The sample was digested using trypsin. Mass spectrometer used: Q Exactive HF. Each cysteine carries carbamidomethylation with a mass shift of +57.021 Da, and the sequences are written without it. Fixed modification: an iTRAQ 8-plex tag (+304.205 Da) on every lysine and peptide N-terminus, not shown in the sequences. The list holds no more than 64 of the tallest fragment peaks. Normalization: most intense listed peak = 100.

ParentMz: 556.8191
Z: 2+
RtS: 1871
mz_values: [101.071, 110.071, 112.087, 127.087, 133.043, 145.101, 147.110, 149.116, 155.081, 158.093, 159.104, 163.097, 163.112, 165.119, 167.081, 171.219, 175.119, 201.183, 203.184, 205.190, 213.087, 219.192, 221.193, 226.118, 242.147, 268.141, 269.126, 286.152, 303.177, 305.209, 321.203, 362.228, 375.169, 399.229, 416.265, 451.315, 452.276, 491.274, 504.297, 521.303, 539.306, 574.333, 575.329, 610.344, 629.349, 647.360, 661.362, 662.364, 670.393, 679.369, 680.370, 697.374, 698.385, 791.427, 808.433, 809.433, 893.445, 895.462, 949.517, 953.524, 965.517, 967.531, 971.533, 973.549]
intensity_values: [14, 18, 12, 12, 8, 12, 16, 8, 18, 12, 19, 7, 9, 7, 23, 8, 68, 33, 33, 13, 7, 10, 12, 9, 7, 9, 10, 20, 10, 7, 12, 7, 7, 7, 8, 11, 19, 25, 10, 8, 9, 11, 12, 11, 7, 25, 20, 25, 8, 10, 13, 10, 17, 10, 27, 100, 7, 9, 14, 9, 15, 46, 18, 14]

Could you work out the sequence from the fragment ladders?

With m/z 556.8191 and charge 2+, the precursor has a neutral mass of 1111.624 Da.

y ions: C-terminus first, starting mass water plus a proton (19.018):
y1 175.119: +156.101 = R
y2 303.177: +128.058 = Q
y3 416.265: +113.088 = L/I
y5 574.333: +158.068 = a gap that fits A + S, or G + T (order open)
y6 661.362: +87.029 = S
End of the y ladder to MH+: 451.27 = F with the terminal +304.21

Series: b; read from: N-terminus; start: a proton (1.007):
b1 452.276: +451.269 = F with the terminal +304.21
b2 539.306: +87.030 = S
b3 610.344: +71.038 = A
b4 697.374: +87.030 = S
What remains between the final b ion and the whole peptide (MH+, less water)? 397.25 = a gap of unknown composition

Record: peptide FSASIQR, matched; mass 1111.629 Da, calculated. Telling L from I takes more than these masses.

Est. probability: 98%
Peaks accounted for:
- 175.119: y(1)
- 303.177: y(2)
- 416.265: y(3)
- 574.333: y(5)
- 661.362: y(6)
- 452.276: b(1)
- 539.306: b(2)
- 610.344: b(3)
- 697.374: b(4)
- 158.093: y(1)-NH3
- 286.152: y(2)-NH3
- 399.229: y(3)-NH3
- 521.303: b(2)-H2O
- 679.369: b(4)-H2O
- 101.071: imm(Q)
- 112.087: imm(R-NH3)